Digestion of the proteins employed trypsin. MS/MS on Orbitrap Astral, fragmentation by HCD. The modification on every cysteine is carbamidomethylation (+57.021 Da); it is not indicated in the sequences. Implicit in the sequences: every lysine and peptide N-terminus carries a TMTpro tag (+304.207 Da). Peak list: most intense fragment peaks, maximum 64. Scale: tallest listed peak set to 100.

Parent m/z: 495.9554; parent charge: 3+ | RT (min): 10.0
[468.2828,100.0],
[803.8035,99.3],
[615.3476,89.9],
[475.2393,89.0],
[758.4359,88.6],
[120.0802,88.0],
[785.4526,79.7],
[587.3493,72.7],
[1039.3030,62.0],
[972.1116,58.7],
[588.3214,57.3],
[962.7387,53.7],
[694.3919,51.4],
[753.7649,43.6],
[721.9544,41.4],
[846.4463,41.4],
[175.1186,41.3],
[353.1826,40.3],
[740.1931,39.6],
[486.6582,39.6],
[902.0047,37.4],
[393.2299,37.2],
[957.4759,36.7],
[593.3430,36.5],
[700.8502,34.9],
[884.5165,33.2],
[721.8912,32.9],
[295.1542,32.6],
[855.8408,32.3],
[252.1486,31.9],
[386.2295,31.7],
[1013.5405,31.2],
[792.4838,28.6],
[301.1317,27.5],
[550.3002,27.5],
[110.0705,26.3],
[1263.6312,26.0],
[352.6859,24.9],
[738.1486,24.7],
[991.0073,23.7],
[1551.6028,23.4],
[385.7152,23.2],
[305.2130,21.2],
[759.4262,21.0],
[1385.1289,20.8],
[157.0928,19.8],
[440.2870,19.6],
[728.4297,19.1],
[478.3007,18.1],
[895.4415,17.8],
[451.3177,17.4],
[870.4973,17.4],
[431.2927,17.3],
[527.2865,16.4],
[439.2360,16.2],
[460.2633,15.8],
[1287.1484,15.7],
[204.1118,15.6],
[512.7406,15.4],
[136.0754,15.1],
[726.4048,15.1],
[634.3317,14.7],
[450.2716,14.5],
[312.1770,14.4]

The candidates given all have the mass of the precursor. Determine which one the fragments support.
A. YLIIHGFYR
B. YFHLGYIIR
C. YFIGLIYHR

C (YFIGLIYHR).

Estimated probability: 99%
Fragment annotation: 175.1186 -> y1, 312.1770 -> y2, 475.2393 -> y3, 588.3214 -> y4, 758.4359 -> y6, 468.2828 -> b1, 615.3476 -> b2, 728.4297 -> b3, 785.4526 -> b4, 295.1542 -> y2-17, 440.2870 -> a1, 587.3493 -> a2, 110.0705 -> imm. H, 120.0802 -> imm. F, 136.0754 -> imm. Y, 305.2130 -> tag ion